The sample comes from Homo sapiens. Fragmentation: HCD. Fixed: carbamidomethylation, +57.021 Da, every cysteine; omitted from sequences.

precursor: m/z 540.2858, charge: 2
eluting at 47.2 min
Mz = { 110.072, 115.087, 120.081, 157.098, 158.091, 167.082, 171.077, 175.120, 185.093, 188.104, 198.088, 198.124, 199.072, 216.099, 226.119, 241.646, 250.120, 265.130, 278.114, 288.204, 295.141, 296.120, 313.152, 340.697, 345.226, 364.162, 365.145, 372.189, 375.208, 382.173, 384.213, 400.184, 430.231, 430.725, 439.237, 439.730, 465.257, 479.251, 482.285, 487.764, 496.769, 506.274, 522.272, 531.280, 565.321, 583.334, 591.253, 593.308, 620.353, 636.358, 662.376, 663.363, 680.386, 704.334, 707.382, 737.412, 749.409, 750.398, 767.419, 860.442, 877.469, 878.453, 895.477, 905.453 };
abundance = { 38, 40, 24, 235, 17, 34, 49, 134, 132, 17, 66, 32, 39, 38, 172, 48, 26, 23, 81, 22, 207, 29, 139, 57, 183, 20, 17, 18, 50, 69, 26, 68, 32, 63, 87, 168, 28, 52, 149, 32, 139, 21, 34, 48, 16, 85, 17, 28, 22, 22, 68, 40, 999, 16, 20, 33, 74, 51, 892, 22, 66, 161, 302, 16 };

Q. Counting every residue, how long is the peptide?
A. It has 10 residues.

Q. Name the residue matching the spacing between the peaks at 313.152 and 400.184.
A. The distance between the peaks is 87.032, which fits the residue mass of serine (S), 87.032.

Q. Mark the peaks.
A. 110.072 is Imm-H; 157.098 is a2+; 158.091 is y1-NH3+; 167.082 is b2-H2O+; 175.120 is y1+; 185.093 is b2+; 188.104 is internal QS-CO; 198.088 is internal QS-H2O; 198.124 is internal PQ-CO; 216.099 is internal QS; 226.119 is internal PQ; 288.204 is y2+; 295.141 is b3-H2O+; 313.152 is b3+; 340.697 is y6++; 345.226 is y3+; 372.189 is a4+; 375.208 is y7-H2O++; 382.173 is b4-H2O+; 384.213 is y7++; 400.184 is b4+; 439.237 is y8-H2O++; 439.730 is y8-NH3++; 465.257 is y4-NH3+; 482.285 is y4+; 487.764 is y9-H2O++; 496.769 is y9++; 506.274 is internal PTHGL; 531.280 is prec-H2O++; 565.321 is y5-H2O+; 583.334 is y5+; 662.376 is y6-H2O+; 663.363 is y6-NH3+; 680.386 is y6+; 749.409 is y7-H2O+; 750.398 is y7-NH3+; 767.419 is y7+; 877.469 is y8-H2O+; 878.453 is y8-NH3+; 895.477 is y8+; 905.453 is b9+

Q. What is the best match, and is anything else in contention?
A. SPQSPTHGLR (0.99)